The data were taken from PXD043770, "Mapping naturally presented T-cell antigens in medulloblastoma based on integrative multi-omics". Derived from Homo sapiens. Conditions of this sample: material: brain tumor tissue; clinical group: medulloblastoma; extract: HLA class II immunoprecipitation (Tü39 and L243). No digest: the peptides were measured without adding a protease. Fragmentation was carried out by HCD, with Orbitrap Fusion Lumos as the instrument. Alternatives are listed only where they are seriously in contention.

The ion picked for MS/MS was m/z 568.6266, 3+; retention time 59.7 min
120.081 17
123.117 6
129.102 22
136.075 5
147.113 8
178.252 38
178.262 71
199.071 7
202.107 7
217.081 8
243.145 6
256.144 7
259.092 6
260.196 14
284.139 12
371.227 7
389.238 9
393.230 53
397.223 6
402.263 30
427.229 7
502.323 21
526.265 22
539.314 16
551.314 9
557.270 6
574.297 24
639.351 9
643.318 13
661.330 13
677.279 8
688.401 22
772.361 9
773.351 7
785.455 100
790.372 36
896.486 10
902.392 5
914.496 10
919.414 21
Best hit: KNPSFSEEPWLEIK, probability 0.99
Calculated mass: 1702.8566 Da | Mass error: +0.8 ppm | Explained intensity: 74% | Cleavages seen: 11 of 13 | Taxon: Homo sapiens | Neutral mass: 1702.858 Da | Order not fixed by the main ion series: K1-N2, P3-S4
Peaks accounted for: imm(F) (120.081), y1-H2O (129.102), y1 (147.113), int(SE-H2O) (199.071), int(SE) (217.081), b2 (243.145), int(PW-CO) (256.144), int(EE) (259.092), y2 (260.196), int(PW) (284.139), y3-H2O (371.227), y3 (389.238), y6++ (393.230), int(PWL) (397.223), b4 (427.229), y4 (502.323), int(EPWL) (526.265), b5-NH3 (557.270), b5 (574.297), int(PWLEI) (639.351), b6-H2O (643.318), b6 (661.330), int(PSFSEE) (677.279), y5 (688.401), b7-H2O (772.361), b7-NH3 (773.351), y6 (785.455), b7 (790.372), y7-H2O (896.486), b8-NH3 (902.392), y7 (914.496), b8 (919.414)